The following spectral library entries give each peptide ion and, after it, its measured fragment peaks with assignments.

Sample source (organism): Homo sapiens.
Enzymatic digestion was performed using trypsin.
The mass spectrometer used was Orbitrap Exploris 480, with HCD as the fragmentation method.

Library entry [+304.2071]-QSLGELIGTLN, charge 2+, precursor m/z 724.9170
• mass: 120.081 i: 22
• mass: 122.627 i: 4
• mass: 136.076 i: 16
• mass: 141.066 i: 4 id: int(GT-H2O)
• mass: 159.076 i: 7 id: int(GT)
• mass: 159.091 i: 8
• mass: 171.113 i: 4 id: int(LG)
• mass: 175.118 i: 5
• mass: 181.500 i: 4
• mass: 187.071 i: 11 id: int(GE)
• mass: 187.144 i: 4 id: int(TL-CO)
• mass: 215.139 i: 5 id: int(TL)
• mass: 226.155 i: 4
• mass: 230.170 i: 8
• mass: 231.952 i: 4
• mass: 233.706 i: 3
• mass: 246.144 i: 11 id: y2
• mass: 254.149 i: 20
• mass: 274.117 i: 4
• mass: 305.214 i: 12 id: intact tag
• mass: 323.225 i: 10
• mass: 345.709 i: 5
• mass: 347.429 i: 3
• mass: 401.219 i: 4
• mass: 404.282 i: 4
• mass: 410.230 i: 9
• mass: 410.755 i: 5
• mass: 433.272 i: 11 id: b1
• mass: 435.349 i: 4
• mass: 451.319 i: 19
• mass: 517.368 i: 5
• mass: 520.305 i: 10 id: b2
• mass: 552.368 i: 4
• mass: 564.404 i: 5
• mass: 630.450 i: 4
• mass: 633.387 i: 21 id: b3
• mass: 647.439 i: 5
• mass: 690.410 i: 15 id: b4
• mass: 693.424 i: 9
• mass: 770.509 i: 4
• mass: 785.369 i: 4
• mass: 791.458 i: 7 id: a5
• mass: 806.511 i: 7
• mass: 819.452 i: 100 id: b5
• mass: 904.542 i: 5 id: a6
• mass: 932.535 i: 65 id: b6
• mass: 970.576 i: 6
• mass: 1045.619 i: 13 id: b7
• mass: 1103.635 i: 4
• mass: 1143.760 i: 4
• mass: 1162.208 i: 4
• mass: 1183.321 i: 4
• mass: 1185.684 i: 7 id: b9-H2O
• mass: 1316.820 i: 4
Reliability: very strong, 99%

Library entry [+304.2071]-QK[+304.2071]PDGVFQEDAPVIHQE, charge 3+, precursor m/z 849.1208
• mass: 110.071 i: 94 id: H immonium
• mass: 120.081 i: 14 id: F immonium
• mass: 136.076 i: 24
• mass: 138.055 i: 100
• mass: 143.081 i: 13
• mass: 144.066 i: 13
• mass: 155.081 i: 16
• mass: 168.065 i: 18
• mass: 169.097 i: 12 id: int(AP)
• mass: 169.133 i: 26 id: int(PV-CO)
• mass: 171.076 i: 15
• mass: 175.119 i: 47
• mass: 179.170 i: 13
• mass: 197.128 i: 28 id: int(PV)
• mass: 204.086 i: 20
• mass: 230.170 i: 52
• mass: 232.177 i: 17
• mass: 233.180 i: 18
• mass: 258.108 i: 31 id: y2-H2O
• mass: 259.092 i: 16 id: y2-NH3
• mass: 266.125 i: 14 id: int(HQ)
• mass: 272.171 i: 14
• mass: 274.093 i: 12
• mass: 276.119 i: 20 id: y2
• mass: 305.214 i: 36 id: intact tag
• mass: 323.225 i: 54
• mass: 362.236 i: 16
• mass: 388.288 i: 18
• mass: 413.177 i: 70 id: y3
• mass: 418.297 i: 12
• mass: 433.272 i: 33 id: b1
• mass: 433.293 i: 18 id: b2++
• mass: 449.768 i: 18
• mass: 451.320 i: 73
• mass: 463.282 i: 13
• mass: 475.319 i: 21
• mass: 508.342 i: 12
• mass: 522.354 i: 13
• mass: 526.261 i: 14 id: y4
• mass: 532.341 i: 20
• mass: 539.330 i: 64 id: b4++
• mass: 564.401 i: 12
• mass: 617.375 i: 36 id: b6++
• mass: 645.390 i: 27 id: int(K[+304.2071]PD)
• mass: 668.809 i: 13
• mass: 690.911 i: 14 id: b7++
• mass: 705.438 i: 13
• mass: 754.939 i: 17 id: b8++
• mass: 840.899 i: 18 id: y15++
• mass: 841.482 i: 13
• mass: 865.575 i: 24 id: b2
• mass: 876.974 i: 66 id: b10++
• mass: 912.495 i: 64 id: b11++
• mass: 1001.558 i: 13 id: b13-H2O++
• mass: 1004.531 i: 13
• mass: 1010.551 i: 28 id: b13++
• mass: 1077.657 i: 18 id: b4
• mass: 1147.104 i: 16
• mass: 1194.596 i: 12
• mass: 1289.100 i: 13
• mass: 1537.844 i: 13
• mass: 1538.843 i: 19
• mass: 1542.848 i: 12
• mass: 1543.872 i: 16
Reliability: very strong, 99%

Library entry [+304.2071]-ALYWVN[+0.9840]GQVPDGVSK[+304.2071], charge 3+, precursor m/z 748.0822
• mass: 110.071 i: 6
• mass: 120.081 i: 7
• mass: 136.075 i: 16 id: Y immonium
• mass: 145.061 i: 9 id: int(N[+0.9840]G-CO)
• mass: 159.091 i: 42 id: W immonium
• mass: 172.072 i: 7
• mass: 173.055 i: 13 id: int(N[+0.9840]G)
• mass: 175.119 i: 5
• mass: 183.112 i: 5
• mass: 186.087 i: 5 id: int(GQ)
• mass: 187.086 i: 7
• mass: 190.082 i: 16
• mass: 200.139 i: 6
• mass: 213.087 i: 15 id: int(PD)
• mass: 230.170 i: 18
• mass: 232.177 i: 5
• mass: 233.180 i: 14
• mass: 244.129 i: 6 id: int(GVS)
• mass: 250.118 i: 5
• mass: 270.108 i: 14 id: int(PDG)
• mass: 283.103 i: 8
• mass: 289.150 i: 9
• mass: 301.114 i: 41 id: int(N[+0.9840]GQ)
• mass: 305.214 i: 16 id: intact tag
• mass: 317.127 i: 28
• mass: 323.171 i: 8
• mass: 323.224 i: 11
• mass: 341.181 i: 13
• mass: 355.160 i: 5
• mass: 369.175 i: 9 id: int(VPDG)
• mass: 372.188 i: 6
• mass: 376.251 i: 27 id: b1
• mass: 381.121 i: 14
• mass: 388.287 i: 8
• mass: 400.181 i: 15 id: int(VN[+0.9840]GQ)
• mass: 419.742 i: 5
• mass: 435.169 i: 6
• mass: 451.319 i: 71 id: y1
• mass: 452.195 i: 17
• mass: 453.763 i: 92 id: y6++
• mass: 480.190 i: 14
• mass: 489.335 i: 40 id: b2
• mass: 538.351 i: 64 id: y2
• mass: 564.403 i: 45
• mass: 624.402 i: 13 id: a3
• mass: 637.419 i: 11 id: y3
• mass: 652.398 i: 100 id: b3
• mass: 694.441 i: 43 id: y4
• mass: 746.382 i: 6
• mass: 750.481 i: 38
• mass: 763.461 i: 8
• mass: 794.490 i: 8
• mass: 808.485 i: 9
• mass: 809.466 i: 55 id: y5
• mass: 837.514 i: 61
• mass: 838.475 i: 95 id: b4
• mass: 888.511 i: 10 id: y6-H2O
• mass: 906.520 i: 91 id: y6
• mass: 936.583 i: 14
• mass: 937.543 i: 52 id: b5
• mass: 1052.573 i: 10 id: b6
• mass: 1109.594 i: 12 id: b7
• mass: 1126.622 i: 5
• mass: 1237.654 i: 16 id: b8
Reliability: very strong, 99%